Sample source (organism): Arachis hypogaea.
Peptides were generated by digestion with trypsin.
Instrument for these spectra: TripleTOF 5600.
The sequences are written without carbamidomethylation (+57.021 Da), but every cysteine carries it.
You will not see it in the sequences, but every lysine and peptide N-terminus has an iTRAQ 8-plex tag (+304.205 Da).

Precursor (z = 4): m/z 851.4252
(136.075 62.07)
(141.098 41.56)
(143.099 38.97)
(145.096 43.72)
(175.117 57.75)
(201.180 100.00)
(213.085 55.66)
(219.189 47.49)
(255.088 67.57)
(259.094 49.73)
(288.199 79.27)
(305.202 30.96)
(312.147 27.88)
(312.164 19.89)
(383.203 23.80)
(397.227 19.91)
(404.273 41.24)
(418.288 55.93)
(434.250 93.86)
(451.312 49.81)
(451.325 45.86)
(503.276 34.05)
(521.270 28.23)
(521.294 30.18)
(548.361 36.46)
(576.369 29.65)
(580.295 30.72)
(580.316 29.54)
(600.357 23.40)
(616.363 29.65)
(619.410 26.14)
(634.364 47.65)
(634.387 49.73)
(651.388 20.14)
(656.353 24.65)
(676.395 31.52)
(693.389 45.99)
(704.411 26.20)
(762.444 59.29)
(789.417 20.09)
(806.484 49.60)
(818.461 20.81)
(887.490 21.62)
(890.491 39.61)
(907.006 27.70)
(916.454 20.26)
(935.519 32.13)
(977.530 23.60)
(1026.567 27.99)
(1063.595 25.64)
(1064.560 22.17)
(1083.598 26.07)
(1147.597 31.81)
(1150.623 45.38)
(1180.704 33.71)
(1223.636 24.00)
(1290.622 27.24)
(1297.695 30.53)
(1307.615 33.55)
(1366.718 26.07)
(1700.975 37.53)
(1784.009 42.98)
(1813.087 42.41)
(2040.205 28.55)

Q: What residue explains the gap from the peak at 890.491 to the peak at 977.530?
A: The spacing of 87.039 matches serine (S), whose residue mass is 87.032.

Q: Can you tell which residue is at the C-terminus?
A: R (arginine).

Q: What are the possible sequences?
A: ESLQQSNTDPDVLSAFDTSGAEILYEIR (0.99)

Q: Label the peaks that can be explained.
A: 434.250 b1, 288.199 y2, 136.075 immonium Y, 762.444 b4, 175.117 y1, 806.484 y6, 634.364 b3, 693.389 y5, 1150.623 y10, 890.491 b5, 503.276 b2-18, 1307.615 b9, 935.519 y7, 521.294 b2, 616.363 b3-18, 580.316 y4, 1290.622 b9-17, 1063.595 y9, 977.530 b6

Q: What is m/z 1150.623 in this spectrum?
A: The ion observed at m/z 1150.623 is y10. It represents the last 10 residues (SGAEILYEIR), charge 1+.

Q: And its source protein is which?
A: Rubisco accumulation factor 1 C-terminal domain-containing protein (Ahy_B02g061305, A0A445AKK3), residues 178 to 205 (other genes whose proteins hold it: 1).

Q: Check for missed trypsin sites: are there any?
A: Missed sites: 0.